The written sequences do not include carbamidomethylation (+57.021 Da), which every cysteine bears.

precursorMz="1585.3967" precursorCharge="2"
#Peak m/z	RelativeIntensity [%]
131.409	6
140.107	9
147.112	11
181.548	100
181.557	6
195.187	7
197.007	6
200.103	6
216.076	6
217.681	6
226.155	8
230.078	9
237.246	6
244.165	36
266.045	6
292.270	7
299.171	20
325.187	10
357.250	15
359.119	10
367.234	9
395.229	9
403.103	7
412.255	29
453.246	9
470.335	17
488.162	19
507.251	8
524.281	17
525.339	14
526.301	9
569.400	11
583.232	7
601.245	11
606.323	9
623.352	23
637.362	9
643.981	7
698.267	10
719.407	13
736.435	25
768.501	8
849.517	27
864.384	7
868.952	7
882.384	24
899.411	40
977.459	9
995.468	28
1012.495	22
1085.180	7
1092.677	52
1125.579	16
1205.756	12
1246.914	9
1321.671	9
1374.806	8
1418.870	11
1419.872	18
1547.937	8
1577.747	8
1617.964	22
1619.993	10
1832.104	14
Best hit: NDEELNK(prop)LLGGVTIAQGGVLPNIQAVLLPK
Chance of being right: 0.90
Molecular formula: C142H241N37O44
Theoretical neutral mass: 3168.7758 Da
Precursor mass error: +1.0 ppm
Explained intensity: 62%
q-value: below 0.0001
Order not shown by the fragments: N1-D2, N6-K7, G10-V12, T13-I14, A15-Q16, G17-V19, P21-I23, Q24-A25
Explained peaks:
| m/z | ion |
|---|---|
| 147.11 | y1 |
| 244.17 | y2 |
| 357.25 | y3 |
| 470.34 | y4 |
| 569.40 | y5 |
| 768.50 | y7 |
| 1092.68 | y10 |
| 1205.76 | y11 |
| 1418.87 | y14 |
| 1617.96 | y16 |
| 1832.10 | y18 |
| 230.08 | b2 |
| 359.12 | b3 |
| 488.16 | b4 |
| 601.25 | b5 |
| 899.41 | b7 |
| 1012.50 | b8 |
| 1125.58 | b9 |
| 226.16 | y2-H2O |
| 583.23 | b5-H2O |
| 698.27 | b6-NH3 |
| 882.38 | b7-NH3 |
| 995.47 | b8-NH3 |
| 1321.67 | b12-NH3 |
| 200.10 | int AQ |
| 299.17 | int NK(prop) |
| 325.19 | int LPN |
| 367.23 | int GVLP |
| 412.26 | int LNK(prop) |
| 453.25 | int PNIQ |
| 524.28 | int PNIQA |
| 525.34 | int LNK(prop)L |
| 623.35 | int PNIQAV |
| 1419.87 | y14 isotope |

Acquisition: Species listed for the study: Escherichia coli and Homo sapiens. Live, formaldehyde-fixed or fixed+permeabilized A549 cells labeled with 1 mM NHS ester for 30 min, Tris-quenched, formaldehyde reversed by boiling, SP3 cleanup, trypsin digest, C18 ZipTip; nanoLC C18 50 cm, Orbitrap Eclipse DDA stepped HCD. The sample: strain: A549; material: cells; treatment: no fixation; dose: 1 mM labeling reagent; time: 30 min labeling; medium: Ham's F-12K with 10% FBS. Proteins were cut into peptides with trypsin. Fragmentation was carried out by HCD, with Orbitrap Eclipse as the instrument.